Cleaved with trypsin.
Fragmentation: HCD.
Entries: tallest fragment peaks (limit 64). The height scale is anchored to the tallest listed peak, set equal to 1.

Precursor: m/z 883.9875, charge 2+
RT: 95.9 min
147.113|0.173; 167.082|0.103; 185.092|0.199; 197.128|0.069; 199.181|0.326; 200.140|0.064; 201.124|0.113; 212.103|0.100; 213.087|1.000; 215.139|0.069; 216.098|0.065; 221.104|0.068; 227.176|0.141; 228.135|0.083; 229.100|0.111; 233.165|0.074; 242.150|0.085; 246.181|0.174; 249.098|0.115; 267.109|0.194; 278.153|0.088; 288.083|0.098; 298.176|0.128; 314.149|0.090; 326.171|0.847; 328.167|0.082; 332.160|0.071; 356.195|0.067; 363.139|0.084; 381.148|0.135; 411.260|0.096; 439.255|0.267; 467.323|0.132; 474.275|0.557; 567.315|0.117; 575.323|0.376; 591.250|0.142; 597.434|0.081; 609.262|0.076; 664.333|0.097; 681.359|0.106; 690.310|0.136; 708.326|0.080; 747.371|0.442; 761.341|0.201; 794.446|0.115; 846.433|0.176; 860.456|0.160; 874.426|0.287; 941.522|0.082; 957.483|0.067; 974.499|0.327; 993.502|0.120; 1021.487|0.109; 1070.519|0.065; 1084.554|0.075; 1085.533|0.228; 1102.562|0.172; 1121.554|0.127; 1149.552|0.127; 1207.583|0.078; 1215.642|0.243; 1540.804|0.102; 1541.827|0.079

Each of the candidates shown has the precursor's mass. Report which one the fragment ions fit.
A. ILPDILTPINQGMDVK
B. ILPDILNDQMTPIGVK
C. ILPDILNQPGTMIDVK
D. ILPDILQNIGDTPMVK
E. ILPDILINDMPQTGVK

The peptide is ILPDILQNIGDTPMVK (D).

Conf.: confident, 99%
Peak annotations:
  147.113 y1
  199.181 a2
  227.176 b2
  246.181 y2
  326.171 int LPD
  328.167 int PMV
  356.195 int LQN
  411.260 a4
  439.255 b4
  474.275 y4
  567.315 int PDILQ
  575.323 y5
  681.359 int PDILQN
  747.371 y7
  860.456 y8
  974.499 y9
  1084.554 y10-H2O
  1085.533 y10-NH3
  1102.562 y10
  1215.642 y11
  1540.804 y14
Another precursor seems to contribute: FRC[+57.0215]PEALFQPSFLGMESC[+57.0215]GIHETTFNSIMK/4 at m/z 884.41, with y2 278.153, b6 761.341, b7 874.426, b8 1021.487, y9 1070.519, b9 1149.552, y10 1207.583